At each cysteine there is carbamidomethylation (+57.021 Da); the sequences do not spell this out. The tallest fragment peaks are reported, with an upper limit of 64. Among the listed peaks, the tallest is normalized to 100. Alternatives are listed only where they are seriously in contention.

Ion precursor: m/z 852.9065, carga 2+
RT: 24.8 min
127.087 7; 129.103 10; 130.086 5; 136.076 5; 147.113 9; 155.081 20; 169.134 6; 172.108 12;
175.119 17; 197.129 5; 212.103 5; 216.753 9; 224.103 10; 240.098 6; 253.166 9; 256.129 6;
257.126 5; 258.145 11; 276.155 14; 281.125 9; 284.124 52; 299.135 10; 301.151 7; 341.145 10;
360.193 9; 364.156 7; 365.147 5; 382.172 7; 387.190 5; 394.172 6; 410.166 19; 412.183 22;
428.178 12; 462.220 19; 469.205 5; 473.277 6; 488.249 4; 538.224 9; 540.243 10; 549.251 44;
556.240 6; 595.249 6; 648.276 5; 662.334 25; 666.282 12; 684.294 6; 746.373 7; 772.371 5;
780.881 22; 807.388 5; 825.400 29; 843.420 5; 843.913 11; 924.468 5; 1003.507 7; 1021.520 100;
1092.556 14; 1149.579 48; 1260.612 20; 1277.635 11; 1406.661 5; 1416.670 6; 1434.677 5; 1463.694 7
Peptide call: SGPGEQGAPVYLSGEEK
Conf.: confident
Close rivals: none close
Theoretical neutral mass: 1703.8002 Da
Precursor error: -1.1 ppm
Neutral mass: 1703.798 Da
Order not shown by the fragments: S1-G2, G14-E15
Peak labels: 147.113 [y1] | 276.155 [y2] | 462.220 [y4] | 549.251 [y5] | 662.334 [y6] | 825.400 [y7] | 924.468 [y8] | 1021.520 [y9] | 1092.556 [y10] | 1149.579 [y11] | 1277.635 [y12] | 1463.694 [y14] | 780.881 [y15^2] | 299.135 [b4] | 428.178 [b5] | 556.240 [b6] | 684.294 [b8] | 129.103 [y1-H2O] | 130.086 [y1-NH3] | 258.145 [y2-H2O] | 387.190 [y3-H2O] | 807.388 [y7-H2O] | 1003.507 [y9-H2O] | 1260.612 [y12-NH3] | 772.371 [y15-NH3^2] | 224.103 [b3-H2O] | 281.125 [b4-H2O] | 410.166 [b5-H2O] | 538.224 [b6-H2O] | 595.249 [b7-H2O] | 666.282 [b8-H2O] | 127.087 [int GP-CO] | 155.081 [int GP] | 169.134 [int PV-CO] | 197.129 [int PV] | 212.103 [int GPG] | 257.126 [int QGA] | 284.124 [int PGE] | 341.145 [int GPGE] | 360.193 [int PVY] | 412.183 [int PGEQ] | 469.205 [int PGEQG] | 473.277 [int PVYL] | 540.243 [int PGEQGA] | 136.076 [imm Y]

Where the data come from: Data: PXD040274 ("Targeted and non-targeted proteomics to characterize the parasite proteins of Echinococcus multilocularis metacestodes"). The biological source of the sample is Echinococcus multilocularis. Enzymatic digestion was performed using trypsin. How were the ions fragmented? By HCD.